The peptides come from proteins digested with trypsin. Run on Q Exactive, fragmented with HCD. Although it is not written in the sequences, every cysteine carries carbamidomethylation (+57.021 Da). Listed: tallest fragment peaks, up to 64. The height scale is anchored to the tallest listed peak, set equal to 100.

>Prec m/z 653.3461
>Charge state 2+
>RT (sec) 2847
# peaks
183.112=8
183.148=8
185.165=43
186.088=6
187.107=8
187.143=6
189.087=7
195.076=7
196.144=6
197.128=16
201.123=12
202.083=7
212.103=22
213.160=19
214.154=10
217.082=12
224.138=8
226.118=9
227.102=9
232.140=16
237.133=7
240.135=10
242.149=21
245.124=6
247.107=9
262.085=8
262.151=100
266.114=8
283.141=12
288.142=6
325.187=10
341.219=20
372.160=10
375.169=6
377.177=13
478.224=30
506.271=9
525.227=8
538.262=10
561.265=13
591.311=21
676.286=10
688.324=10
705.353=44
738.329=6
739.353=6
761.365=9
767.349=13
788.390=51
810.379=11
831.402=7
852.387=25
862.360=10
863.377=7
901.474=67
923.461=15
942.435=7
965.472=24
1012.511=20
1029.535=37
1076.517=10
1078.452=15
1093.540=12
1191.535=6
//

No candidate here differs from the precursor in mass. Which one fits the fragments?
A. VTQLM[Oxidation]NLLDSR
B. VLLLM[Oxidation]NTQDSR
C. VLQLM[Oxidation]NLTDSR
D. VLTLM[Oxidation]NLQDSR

C
Matched b and y ions stand at 3 for A, 4 for B, 10 for C and 4 for D.

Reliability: 0.99
Peak labels: 262.15: y2; 901.47: y8-CH4SO; 788.39: y7-CH4SO; 705.35: y6; 185.17: a2; 1029.54: y9-CH4SO; 478.22: y4; 852.39: y7; 965.47: y8; 591.31: y5; 341.22: b3; 213.16: b2; 377.18: y3; 1093.54: y9; 688.32: y6-NH3; 538.26: y9-H2O(2+); 375.17: internal-LM[Oxidation]N; 245.12: y2-NH3